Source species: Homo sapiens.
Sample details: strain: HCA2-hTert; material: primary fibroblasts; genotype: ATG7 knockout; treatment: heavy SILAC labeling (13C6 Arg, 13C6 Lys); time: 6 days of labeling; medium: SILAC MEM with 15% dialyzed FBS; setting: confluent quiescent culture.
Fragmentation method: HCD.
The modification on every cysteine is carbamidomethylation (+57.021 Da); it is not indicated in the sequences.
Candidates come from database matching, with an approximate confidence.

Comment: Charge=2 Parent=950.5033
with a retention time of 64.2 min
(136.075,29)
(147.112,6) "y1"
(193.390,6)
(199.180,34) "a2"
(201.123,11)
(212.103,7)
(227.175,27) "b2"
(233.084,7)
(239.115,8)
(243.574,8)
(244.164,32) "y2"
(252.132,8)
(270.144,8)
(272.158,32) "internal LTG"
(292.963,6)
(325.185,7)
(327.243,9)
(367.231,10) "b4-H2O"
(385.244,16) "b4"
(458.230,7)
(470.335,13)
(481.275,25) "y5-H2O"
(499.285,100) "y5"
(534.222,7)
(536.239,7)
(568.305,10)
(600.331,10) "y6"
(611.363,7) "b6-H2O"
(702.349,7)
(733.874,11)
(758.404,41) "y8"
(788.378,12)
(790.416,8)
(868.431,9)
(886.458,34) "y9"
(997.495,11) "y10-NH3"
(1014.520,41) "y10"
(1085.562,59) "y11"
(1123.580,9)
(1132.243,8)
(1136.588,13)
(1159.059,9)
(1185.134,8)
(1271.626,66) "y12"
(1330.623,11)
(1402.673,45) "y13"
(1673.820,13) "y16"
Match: LLTGLMWAQQGTTPGTPK (very high, 99%)
Formula: C85H138N22O25S
Theoretical neutral mass: 1898.9924 Da
Share of listed intensity explained: 70%
Cleavages seen: 12 of 17
Precursor neutral mass: 1898.992 Da